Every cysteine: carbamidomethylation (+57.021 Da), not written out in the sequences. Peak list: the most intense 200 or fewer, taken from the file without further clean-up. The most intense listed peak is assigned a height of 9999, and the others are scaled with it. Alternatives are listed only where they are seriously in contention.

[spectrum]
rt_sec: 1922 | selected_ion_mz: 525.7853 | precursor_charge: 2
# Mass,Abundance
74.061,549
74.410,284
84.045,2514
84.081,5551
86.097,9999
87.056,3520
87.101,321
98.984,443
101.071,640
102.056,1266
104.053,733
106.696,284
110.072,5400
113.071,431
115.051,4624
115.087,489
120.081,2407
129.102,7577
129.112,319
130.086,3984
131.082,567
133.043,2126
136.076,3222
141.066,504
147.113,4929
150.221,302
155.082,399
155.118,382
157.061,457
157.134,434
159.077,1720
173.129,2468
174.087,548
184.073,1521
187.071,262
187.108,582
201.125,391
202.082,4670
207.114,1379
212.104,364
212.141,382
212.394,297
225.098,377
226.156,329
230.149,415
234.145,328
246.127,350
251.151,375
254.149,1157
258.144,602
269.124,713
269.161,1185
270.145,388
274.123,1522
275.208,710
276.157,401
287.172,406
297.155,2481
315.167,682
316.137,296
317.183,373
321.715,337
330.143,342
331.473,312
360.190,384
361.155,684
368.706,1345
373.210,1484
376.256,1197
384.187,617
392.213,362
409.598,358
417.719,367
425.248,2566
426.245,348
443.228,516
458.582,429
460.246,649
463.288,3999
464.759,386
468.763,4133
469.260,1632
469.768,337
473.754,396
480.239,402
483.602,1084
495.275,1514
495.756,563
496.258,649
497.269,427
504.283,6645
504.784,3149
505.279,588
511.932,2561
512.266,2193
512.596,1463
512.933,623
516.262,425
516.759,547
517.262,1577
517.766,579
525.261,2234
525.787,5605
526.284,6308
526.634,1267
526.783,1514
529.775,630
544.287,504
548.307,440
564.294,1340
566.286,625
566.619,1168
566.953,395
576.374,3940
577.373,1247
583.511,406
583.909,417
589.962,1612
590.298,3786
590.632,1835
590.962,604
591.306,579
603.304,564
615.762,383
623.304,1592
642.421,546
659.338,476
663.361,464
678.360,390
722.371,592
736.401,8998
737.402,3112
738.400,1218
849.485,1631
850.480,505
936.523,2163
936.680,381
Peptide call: (carb)-ASLCISTKK
Probability: 99%
Theoretical neutral mass: 1049.5539 Da
Precursor mass error: +2.0 ppm
Explained intensity: 56%
Precursor neutral mass: 1049.556 Da
Residues whose order the peaks leave open: none
Peak assignments: 74.061 (Imm-T), 84.081 (Imm-K-17), 86.097 (Imm-L/I), 87.056 (a1), 87.101 (Imm-L/I isotope), 115.051 (b1), 129.102 (y1-18), 130.086 (y1-17), 133.043 (Imm-C(cam)), 147.113 (y1), 173.129 (internal-SL-28), 174.087 (a2), 184.073 (b2-18), 201.125 (internal-SL), 202.082 (b2), 212.141 (internal-TK-18), 230.149 (internal-TK), 246.127 (internal-LC-28), 274.123 (internal-LC), 275.208 (y2), 287.172 (a3), 297.155 (b3-18), 315.167 (b3), 317.183 (internal-STK), 360.190 (y6-17(2+)), 361.155 (internal-SLC), 368.706 (y6(2+)), 376.256 (y3), 425.248 (y7(2+)), 460.246 (y8-17(2+)), 463.288 (y4), 468.763 (y8(2+)), 469.260 (y8(2+) isotope), 525.787 (prec(2+)), 526.284 (prec(2+) isotope), 526.783 (prec(2+) 2nd isotope), 576.374 (y5), 577.373 (y5 isotope), 736.401 (y6), 737.402 (y6 isotope), 738.400 (y6 2nd isotope), 849.485 (y7), 936.523 (y8)

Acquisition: Source organism: Homo sapiens. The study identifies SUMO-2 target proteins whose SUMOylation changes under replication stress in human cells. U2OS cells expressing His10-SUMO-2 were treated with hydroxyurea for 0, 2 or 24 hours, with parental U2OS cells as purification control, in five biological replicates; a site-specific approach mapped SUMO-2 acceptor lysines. Sample details: strain: U2OS; treatment: untreated; time: 0 h; extract: His10-SUMO-2 conjugate purification (denaturing). The digest was prepared with trypsin. The fragmentation method was HCD.